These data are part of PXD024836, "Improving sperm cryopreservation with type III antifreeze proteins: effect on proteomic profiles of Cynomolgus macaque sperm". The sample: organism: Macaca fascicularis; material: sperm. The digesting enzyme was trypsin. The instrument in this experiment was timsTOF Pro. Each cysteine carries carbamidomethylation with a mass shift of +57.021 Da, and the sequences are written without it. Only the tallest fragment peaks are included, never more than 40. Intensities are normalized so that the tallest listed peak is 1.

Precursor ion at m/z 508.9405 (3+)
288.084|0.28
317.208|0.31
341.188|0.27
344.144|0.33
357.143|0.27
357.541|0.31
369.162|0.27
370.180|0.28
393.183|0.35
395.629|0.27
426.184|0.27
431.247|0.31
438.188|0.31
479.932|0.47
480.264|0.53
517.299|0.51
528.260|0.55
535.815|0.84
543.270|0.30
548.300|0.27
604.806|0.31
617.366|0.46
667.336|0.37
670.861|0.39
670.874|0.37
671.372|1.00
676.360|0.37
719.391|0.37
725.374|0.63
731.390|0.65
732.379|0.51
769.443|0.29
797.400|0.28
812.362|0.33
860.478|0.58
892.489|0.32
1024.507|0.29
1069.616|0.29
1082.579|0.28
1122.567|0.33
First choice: SPGVDPLKDVEALGK
Reliability: confident
Other candidates: n/a
Modified residues: none | Formula: C67H113N17O23 | Intensity explained: 24% | Bond coverage: 7 of 14 | Neutral mass: 1523.800 Da | Order taken from the database: G3-V4, P6-K8, D9-V10, E11-A12, L13-K15
Explained peaks: y7 (731.39); y14+++ 13C (480.26); y5 (517.30); y14+++ (479.93); y14++ (719.39); y13++ (670.87); b12++ (604.81); y10 (1069.62); b4 (341.19)